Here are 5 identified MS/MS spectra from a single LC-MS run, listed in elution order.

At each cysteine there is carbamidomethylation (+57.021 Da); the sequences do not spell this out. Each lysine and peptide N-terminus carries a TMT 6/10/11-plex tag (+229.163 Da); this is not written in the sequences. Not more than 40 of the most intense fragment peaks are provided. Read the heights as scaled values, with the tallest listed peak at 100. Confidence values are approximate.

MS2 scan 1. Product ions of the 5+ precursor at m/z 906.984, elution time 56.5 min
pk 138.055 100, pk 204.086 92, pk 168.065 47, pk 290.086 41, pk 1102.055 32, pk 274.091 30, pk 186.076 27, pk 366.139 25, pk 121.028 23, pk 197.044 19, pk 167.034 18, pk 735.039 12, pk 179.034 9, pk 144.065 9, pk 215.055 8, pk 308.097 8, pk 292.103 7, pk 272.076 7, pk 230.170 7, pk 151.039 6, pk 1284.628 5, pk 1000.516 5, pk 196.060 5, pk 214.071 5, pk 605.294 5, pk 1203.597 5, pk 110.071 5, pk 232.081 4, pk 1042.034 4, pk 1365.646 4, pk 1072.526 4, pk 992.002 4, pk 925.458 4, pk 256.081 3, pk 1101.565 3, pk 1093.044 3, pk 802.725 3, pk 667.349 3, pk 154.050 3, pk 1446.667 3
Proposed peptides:
1. HTEQAEFHVSDNK carrying about 2530 Da of N-glycan of unsettled composition, taking the precursor as the M+1 isotope peak [0.90]
Peak annotations: b6 = 925.458, b7 = 1072.526, b8²⁺ = 605.294, ox HexNAc fragment = 138.055, ox HexNAc fragment = 144.065, ox HexNAc-2H2O = 168.065, ox HexNAc-H2O = 186.076, ox HexNAc = 204.086, ox NeuAc-H2O = 274.091, ox NeuAc = 292.103, ox HexHexNAc = 366.139, Y0³⁺ = 667.349, Y1³⁺ = 735.039, Y2³⁺ = 802.725, Y0²⁺ = 1000.516, Y1²⁺ = 1102.055, Y2²⁺ = 1203.597, Y3²⁺ = 1284.628, Y4²⁺ = 1365.646, Y5²⁺ = 1446.667, imm. H = 110.071, tag ion = 230.170

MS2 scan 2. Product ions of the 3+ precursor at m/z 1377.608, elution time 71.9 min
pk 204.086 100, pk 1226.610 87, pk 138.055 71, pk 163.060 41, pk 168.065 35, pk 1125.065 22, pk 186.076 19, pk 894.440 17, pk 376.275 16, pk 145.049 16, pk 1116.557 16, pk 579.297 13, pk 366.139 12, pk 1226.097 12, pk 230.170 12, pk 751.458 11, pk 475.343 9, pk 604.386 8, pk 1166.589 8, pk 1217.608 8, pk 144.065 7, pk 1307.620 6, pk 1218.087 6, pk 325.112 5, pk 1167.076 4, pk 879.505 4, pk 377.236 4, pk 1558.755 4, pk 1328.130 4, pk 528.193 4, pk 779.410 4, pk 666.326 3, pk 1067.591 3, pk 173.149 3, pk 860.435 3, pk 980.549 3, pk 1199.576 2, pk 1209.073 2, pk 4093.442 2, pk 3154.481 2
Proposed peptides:
1. FSDSLDSNSSTQFEVK carrying about 1882 Da of N-glycan of unsettled composition [0.90]
Peak annotations: y1 = 376.275, y2 = 475.343, y3 = 604.386, y4 = 751.458, y5 = 879.505, y6 = 980.549, y7 = 1067.591, b1 = 377.236, b3 = 579.297, b4 = 666.326, b5 = 779.410, b6 = 894.440, ox HexNAc fragment = 138.055, ox HexNAc fragment = 144.065, ox HexNAc-2H2O = 168.065, ox HexNAc-H2O = 186.076, ox HexNAc = 204.086, ox HexHexNAc = 366.139, ox Hex2HexNAc = 528.193, Y0²⁺ = 1125.065, Y1²⁺ = 1226.610, Y2²⁺ = 1328.130, tag ion = 230.170

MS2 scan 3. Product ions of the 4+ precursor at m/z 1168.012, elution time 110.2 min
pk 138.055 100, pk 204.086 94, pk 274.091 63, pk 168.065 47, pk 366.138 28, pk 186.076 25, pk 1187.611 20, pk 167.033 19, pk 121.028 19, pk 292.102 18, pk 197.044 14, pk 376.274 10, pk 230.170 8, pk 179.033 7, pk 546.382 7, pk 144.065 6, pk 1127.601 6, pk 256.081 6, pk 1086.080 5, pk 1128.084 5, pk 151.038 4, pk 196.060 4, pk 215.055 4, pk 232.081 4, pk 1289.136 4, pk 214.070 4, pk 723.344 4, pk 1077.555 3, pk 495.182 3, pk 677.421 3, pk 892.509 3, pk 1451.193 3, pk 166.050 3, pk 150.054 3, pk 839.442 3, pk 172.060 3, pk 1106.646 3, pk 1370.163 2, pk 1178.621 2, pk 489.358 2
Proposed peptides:
1. SNYELN[Glycan:HexNAc4Hex5NeuAc3]DTLSQMGIK with an M+2 precursor [0.90]
Peak annotations: y1 = 376.274, y2 = 489.358, y3 = 546.382, y4 = 677.421, y6 = 892.509, y8 = 1106.646, b4 = 723.344, ox HexNAc fragment = 138.055, ox HexNAc fragment = 144.065, ox HexNAc-2H2O = 168.065, ox HexNAc-H2O = 186.076, ox HexNAc = 204.086, ox NeuAc-H2O = 274.091, ox NeuAc = 292.102, ox HexHexNAc = 366.138, Y0²⁺ = 1086.080, Y1²⁺ = 1187.611, Y3²⁺ = 1370.163, Y4²⁺ = 1451.193, tag ion = 230.170

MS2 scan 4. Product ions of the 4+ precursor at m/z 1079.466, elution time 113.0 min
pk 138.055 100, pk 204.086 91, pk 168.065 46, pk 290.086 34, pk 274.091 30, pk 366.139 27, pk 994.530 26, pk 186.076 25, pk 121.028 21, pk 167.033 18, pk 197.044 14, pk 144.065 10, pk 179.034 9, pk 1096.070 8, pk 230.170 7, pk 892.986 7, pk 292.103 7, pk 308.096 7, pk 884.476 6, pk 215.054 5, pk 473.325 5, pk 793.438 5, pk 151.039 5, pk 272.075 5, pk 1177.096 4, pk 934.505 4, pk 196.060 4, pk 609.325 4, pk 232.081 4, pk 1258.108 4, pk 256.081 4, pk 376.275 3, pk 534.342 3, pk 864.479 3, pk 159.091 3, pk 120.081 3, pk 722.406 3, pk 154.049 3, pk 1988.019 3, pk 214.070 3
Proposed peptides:
1. TFMLAASWN[Glycan:HexNAc4Hex5NeuAc1NeuGc2]GTK with an M+2 precursor [0.90]
Peak annotations: y1 = 376.275, y3 = 534.342, b3 = 609.325, b4 = 722.406, b5 = 793.438, b6 = 864.479, ox HexNAc fragment = 138.055, ox HexNAc fragment = 144.065, ox HexNAc-2H2O = 168.065, ox HexNAc-H2O = 186.076, ox HexNAc = 204.086, ox NeuAc-H2O = 274.091, ox NeuGc-H2O = 290.086, ox NeuAc = 292.103, ox NeuGc = 308.096, ox HexHexNAc = 366.139, Y0²⁺ = 892.986, Y1²⁺ = 994.530, Y2²⁺ = 1096.070, Y3²⁺ = 1177.096, Y4²⁺ = 1258.108, Y1 = 1988.019, imm. F = 120.081, imm. W = 159.091, tag ion = 230.170

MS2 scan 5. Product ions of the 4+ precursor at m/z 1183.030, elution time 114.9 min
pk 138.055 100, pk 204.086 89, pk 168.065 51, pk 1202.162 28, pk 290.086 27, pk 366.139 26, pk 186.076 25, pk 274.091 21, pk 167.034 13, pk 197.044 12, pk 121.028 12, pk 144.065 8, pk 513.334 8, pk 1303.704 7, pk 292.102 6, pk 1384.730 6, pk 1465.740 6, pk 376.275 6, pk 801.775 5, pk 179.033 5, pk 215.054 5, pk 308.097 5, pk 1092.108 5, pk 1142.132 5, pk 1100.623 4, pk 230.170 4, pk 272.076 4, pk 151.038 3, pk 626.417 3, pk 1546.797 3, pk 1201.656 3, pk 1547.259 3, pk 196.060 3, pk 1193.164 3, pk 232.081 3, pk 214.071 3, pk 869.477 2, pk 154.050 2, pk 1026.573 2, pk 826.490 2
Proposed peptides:
1. GLGFN[Glycan:HexNAc4Hex5NeuAc1NeuGc2]LTELAEAEIHK with an M+1 precursor [0.90]
Peak annotations: y1 = 376.275, y2 = 513.334, y3 = 626.417, y5 = 826.490, y7 = 1026.573, ox HexNAc fragment = 138.055, ox HexNAc fragment = 144.065, ox HexNAc-2H2O = 168.065, ox HexNAc-H2O = 186.076, ox HexNAc = 204.086, ox NeuAc-H2O = 274.091, ox NeuGc-H2O = 290.086, ox NeuAc = 292.102, ox NeuGc = 308.097, ox HexHexNAc = 366.139, Y1³⁺ = 801.775, Y2³⁺ = 869.477, Y0²⁺ = 1100.623, Y1²⁺ = 1202.162, Y2²⁺ = 1303.704, Y3²⁺ = 1384.730, Y4²⁺ = 1465.740, tag ion = 230.170

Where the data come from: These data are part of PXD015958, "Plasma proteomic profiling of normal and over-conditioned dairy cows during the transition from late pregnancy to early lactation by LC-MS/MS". The sample is from Bos taurus. Recorded for this sample: strain: Holstein; material: blood plasma. Cleaved with trypsin. Instrument of acquisition: Q Exactive Plus.